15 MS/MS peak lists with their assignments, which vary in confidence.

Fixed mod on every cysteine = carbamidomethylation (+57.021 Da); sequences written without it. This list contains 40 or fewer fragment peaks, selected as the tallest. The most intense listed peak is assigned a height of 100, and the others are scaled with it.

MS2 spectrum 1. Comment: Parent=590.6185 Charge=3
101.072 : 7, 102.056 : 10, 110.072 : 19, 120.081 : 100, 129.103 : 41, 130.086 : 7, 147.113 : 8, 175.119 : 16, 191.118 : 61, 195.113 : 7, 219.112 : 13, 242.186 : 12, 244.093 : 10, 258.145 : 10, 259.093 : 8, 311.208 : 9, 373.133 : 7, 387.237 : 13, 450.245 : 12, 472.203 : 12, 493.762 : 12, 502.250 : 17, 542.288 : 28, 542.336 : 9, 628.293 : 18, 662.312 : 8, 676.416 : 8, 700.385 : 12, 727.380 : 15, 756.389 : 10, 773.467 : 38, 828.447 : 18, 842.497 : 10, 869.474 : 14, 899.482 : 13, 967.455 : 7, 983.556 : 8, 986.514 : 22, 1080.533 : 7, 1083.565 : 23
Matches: unidentified
Observed mass: 1768.834 Da

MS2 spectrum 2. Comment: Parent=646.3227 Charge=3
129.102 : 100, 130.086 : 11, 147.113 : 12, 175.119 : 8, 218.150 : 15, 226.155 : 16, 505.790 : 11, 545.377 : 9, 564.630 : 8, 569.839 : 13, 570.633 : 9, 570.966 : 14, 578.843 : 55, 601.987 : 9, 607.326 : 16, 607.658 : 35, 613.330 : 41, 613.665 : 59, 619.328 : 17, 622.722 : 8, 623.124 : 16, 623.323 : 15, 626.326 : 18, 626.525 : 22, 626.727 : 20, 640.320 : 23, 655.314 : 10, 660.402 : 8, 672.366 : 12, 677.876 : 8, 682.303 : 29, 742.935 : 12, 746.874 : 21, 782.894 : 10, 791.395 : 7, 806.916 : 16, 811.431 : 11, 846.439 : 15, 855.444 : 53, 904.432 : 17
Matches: unassigned
Observed mass: 1935.946 Da

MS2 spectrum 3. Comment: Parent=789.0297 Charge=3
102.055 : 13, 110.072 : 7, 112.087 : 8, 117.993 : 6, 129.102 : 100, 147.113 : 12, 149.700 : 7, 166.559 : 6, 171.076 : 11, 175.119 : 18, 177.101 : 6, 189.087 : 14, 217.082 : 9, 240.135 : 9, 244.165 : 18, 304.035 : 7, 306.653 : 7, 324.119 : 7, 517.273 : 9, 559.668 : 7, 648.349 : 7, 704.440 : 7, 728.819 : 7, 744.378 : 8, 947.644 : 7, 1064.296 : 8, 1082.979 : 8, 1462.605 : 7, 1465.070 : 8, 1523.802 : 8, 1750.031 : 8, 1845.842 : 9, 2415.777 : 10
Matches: none found
Observed mass: 2364.067 Da

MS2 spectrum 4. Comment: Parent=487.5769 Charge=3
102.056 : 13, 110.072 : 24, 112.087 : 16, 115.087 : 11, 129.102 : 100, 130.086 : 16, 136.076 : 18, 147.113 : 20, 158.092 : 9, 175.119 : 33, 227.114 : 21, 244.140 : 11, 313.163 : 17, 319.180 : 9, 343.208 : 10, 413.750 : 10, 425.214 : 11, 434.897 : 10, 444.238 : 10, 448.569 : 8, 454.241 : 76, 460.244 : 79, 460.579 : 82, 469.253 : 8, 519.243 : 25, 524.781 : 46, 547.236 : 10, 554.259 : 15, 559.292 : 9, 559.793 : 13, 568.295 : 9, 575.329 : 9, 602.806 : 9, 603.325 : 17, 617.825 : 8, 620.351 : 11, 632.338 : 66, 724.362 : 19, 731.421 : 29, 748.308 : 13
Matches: no reliable match
Observed mass: 1459.709 Da

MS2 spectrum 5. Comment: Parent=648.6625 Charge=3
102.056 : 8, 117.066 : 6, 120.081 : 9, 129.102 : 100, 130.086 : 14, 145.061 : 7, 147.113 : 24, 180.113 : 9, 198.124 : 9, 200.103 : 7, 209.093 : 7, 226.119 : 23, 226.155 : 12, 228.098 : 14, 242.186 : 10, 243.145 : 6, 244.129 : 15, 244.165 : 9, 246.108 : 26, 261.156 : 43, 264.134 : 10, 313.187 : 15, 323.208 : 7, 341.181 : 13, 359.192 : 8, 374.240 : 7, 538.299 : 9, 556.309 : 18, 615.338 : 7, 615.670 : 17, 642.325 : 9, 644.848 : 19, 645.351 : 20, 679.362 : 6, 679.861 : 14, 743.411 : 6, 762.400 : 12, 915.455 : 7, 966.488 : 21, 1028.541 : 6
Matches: no confident match
Observed mass: 1942.966 Da

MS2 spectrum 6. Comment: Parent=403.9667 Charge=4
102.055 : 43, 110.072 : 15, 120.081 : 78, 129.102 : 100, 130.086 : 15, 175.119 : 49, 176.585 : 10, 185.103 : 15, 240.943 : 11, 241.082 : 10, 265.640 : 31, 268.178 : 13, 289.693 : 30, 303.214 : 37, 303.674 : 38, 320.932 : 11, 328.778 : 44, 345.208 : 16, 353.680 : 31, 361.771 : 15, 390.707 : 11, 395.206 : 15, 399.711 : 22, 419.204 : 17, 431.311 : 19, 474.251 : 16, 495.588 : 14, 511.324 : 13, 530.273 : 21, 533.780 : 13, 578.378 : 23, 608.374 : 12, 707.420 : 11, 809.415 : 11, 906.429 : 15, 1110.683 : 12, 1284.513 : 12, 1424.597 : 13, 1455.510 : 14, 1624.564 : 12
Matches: no peptide assigned
Observed mass: 1611.838 Da

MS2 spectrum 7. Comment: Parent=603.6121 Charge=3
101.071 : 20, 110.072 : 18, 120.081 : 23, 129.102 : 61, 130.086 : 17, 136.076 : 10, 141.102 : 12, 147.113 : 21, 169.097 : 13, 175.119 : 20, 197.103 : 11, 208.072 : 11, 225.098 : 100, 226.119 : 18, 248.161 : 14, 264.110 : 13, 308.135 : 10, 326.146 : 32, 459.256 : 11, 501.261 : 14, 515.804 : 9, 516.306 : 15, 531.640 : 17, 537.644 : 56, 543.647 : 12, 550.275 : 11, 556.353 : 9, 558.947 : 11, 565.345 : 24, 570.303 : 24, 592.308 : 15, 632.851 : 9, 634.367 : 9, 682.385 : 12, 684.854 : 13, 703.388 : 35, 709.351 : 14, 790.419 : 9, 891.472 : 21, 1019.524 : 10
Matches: unknown
Observed mass: 1807.814 Da

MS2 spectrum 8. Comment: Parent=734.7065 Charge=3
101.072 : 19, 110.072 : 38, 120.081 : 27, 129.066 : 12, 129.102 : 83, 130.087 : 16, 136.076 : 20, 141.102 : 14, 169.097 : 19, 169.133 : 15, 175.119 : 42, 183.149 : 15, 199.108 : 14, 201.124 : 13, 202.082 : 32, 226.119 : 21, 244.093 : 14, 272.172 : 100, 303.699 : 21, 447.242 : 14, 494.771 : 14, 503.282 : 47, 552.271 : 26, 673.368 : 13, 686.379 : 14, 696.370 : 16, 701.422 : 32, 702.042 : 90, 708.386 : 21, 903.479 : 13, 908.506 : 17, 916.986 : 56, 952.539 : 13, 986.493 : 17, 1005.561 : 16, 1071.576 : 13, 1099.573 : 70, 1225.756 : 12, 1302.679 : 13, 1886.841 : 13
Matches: no confident match
Observed mass: 2201.098 Da

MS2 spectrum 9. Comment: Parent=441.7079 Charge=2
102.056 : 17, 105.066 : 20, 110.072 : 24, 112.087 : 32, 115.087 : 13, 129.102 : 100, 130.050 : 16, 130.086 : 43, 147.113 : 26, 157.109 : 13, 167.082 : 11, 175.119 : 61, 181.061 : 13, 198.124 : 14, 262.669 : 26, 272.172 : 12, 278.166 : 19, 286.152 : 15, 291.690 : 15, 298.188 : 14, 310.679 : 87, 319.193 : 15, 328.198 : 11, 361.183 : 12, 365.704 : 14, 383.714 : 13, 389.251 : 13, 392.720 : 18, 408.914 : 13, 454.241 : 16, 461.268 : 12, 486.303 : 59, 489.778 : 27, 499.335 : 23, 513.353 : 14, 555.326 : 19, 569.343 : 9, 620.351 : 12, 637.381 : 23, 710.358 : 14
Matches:
- KS[+79.9663]EVSPR - low, 55%
- QTS[+79.9663]LTPR - very low, 25%
- QT[+79.9663]SLTPR - very low, 5%
Observed mass: 881.401 Da
Assigned peaks under the best match: E immonium = 102.06; R-NH3 immonium = 112.09; y1-H2O = 157.11; y1 = 175.12; b2-H3PO4 = 198.12; y2 = 272.17; prec-H3PO4++ = 392.72

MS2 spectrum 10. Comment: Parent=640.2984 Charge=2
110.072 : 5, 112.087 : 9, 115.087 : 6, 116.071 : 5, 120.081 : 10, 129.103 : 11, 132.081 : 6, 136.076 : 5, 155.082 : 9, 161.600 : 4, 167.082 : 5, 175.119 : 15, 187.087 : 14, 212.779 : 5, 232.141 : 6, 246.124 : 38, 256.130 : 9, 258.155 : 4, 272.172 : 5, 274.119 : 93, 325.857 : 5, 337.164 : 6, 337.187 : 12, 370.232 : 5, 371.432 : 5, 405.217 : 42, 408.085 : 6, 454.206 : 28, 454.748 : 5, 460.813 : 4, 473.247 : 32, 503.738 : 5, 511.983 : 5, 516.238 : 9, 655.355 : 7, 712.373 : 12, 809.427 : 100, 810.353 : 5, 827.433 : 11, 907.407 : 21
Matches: no peptide assigned
Observed mass: 1278.582 Da

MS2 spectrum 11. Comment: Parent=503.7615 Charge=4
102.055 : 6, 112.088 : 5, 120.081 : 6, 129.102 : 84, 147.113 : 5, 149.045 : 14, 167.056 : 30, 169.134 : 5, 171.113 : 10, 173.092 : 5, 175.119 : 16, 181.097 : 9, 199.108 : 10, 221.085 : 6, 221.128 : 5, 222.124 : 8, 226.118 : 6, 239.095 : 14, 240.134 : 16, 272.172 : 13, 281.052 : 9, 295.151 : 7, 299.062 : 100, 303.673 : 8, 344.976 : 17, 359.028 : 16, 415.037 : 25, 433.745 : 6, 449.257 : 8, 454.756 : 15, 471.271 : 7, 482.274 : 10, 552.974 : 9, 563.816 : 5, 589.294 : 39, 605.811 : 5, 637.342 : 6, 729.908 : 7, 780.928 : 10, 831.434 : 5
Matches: no confident match
Observed mass: 2011.017 Da

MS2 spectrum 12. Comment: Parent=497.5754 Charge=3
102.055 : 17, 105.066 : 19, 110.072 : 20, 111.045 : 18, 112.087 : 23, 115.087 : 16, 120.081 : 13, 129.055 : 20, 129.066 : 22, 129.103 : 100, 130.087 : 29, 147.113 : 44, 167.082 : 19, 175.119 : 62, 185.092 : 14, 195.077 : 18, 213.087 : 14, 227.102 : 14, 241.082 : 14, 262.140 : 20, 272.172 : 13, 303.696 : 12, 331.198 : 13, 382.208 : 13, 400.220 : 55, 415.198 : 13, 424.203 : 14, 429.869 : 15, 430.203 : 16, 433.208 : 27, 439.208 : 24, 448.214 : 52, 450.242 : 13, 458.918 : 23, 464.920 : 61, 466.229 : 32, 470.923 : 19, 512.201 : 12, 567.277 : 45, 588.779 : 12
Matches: unidentified
Observed mass: 1489.704 Da

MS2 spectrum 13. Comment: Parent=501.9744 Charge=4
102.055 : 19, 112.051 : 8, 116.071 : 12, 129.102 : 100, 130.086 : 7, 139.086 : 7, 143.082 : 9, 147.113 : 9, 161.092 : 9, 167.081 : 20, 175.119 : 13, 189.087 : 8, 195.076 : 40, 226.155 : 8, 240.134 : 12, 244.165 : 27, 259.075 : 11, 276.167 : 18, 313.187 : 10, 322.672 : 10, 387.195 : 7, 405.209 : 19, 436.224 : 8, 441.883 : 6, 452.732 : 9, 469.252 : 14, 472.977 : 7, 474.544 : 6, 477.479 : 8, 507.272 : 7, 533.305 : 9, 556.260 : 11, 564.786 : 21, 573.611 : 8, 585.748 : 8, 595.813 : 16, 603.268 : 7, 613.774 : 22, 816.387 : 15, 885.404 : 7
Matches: not identified
Observed mass: 2003.868 Da

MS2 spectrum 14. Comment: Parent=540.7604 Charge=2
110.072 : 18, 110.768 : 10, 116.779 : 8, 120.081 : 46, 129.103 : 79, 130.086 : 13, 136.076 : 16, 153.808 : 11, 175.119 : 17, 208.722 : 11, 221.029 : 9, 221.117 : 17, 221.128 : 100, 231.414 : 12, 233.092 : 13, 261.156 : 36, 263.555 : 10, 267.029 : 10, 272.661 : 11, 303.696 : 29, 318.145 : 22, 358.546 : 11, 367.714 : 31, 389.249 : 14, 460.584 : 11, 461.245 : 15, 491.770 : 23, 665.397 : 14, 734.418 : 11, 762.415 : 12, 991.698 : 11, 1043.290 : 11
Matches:
- TFS[+79.9663]YIKNK - high, 90%
- T[+79.9663]FSYIKNK - very low, 5%
Error: +0.9 ppm
From protein: A-kinase anchor protein 13 (AKAP13, Q12802)
Organism: Homo sapiens
Observed mass: 1079.506 Da
Order not fixed by the main ion series: T1-S3, Y4-I5, N7-K8
Assigned peaks under the best match: F immonium = 120.08; y1-H2O = 129.10; y1-NH3 = 130.09; Y immonium = 136.08; a2 = 221.13; y2 = 261.16; b3-H3PO4 = 318.15; y6-H3PO4++ = 367.71; y3 = 389.25; prec-H3PO4++ = 491.77; y5 = 665.40; y6-H3PO4 = 734.42

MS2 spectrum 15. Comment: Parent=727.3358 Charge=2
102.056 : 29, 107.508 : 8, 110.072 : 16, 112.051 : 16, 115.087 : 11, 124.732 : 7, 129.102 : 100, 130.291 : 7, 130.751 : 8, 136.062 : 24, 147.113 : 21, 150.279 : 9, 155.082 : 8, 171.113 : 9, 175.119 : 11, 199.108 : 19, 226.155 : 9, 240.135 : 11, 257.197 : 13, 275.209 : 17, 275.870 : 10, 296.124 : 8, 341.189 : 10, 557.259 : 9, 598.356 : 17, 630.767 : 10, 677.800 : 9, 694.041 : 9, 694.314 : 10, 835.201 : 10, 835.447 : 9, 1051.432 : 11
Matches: unidentified
Observed mass: 1452.657 Da

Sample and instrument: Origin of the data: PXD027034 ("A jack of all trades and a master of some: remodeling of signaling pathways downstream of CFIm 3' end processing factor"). The sample originates from Homo sapiens. The study examines the signalling pathways downstream of the mammalian 3' end processing factor CFIm. Human cell lines with siRNA knockdown or stable overexpression of CFIm25 (NUDT21) or CFIm68 (CPSF6) were profiled by multi-omics, including TMT-labelled proteome and phosphoproteome analysis. These runs are phosphopeptide-enriched TMT pools that each combine several conditions. Urea lysis, reduction and alkylation, Lys-C/trypsin digestion, C18 desalting, TMT 6-plex labelling, IMAC phosphopeptide enrichment; nano-LC C18 90 min gradient, Q Exactive HF, top-10 data-dependent acquisition. The experiment used Q Exactive HF as its mass spectrometer.